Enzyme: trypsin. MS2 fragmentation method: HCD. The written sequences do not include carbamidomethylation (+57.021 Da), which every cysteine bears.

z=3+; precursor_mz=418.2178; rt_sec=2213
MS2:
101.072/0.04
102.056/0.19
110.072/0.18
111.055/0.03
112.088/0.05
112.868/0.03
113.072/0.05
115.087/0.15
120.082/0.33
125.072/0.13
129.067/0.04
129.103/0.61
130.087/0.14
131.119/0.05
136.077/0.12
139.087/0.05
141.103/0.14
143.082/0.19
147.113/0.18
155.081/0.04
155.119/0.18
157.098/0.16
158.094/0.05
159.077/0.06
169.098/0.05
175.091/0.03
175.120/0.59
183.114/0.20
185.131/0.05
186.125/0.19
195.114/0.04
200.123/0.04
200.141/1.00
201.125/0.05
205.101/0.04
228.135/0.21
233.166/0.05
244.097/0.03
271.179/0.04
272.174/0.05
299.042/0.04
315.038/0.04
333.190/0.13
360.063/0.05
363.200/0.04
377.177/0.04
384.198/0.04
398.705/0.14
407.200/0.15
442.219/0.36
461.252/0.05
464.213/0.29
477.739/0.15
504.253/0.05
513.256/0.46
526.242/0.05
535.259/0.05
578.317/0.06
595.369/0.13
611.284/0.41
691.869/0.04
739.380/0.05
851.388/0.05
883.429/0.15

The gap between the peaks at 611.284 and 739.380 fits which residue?
Gap of 128.096 observed, consistent with residue mass 128.095 for lysine (K).

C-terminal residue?
Arginine, symbol R.

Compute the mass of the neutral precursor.
First m/z − 1.00728, then × 3: 1251.632 Da.

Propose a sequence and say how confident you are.
NIAASGKFSSDR
Reliability: 99%
Next best: nothing close

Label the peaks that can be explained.
- R-NH3 immonium, 112.088
- internal AA-CO, 115.087
- F immonium, 120.082
- internal AA, 143.082
- y1-NH3, 158.094
- internal AS, 159.077
- y1, 175.120
- internal IA, 185.131
- internal GK, 186.125
- a2, 200.141
- b2, 228.135
- a3, 271.179
- y3, 377.177
- y7^2, 398.705
- y8^2, 442.219
- y4, 464.213
- y9^2, 477.739
- y10-H2O^2, 504.253
- y10^2, 513.256
- y5, 611.284
- y6, 739.380
- y8, 883.429

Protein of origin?
Glycogen phosphorylase, liver form (PYGL, P06737), residues 805 to 816.

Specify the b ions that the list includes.
b2.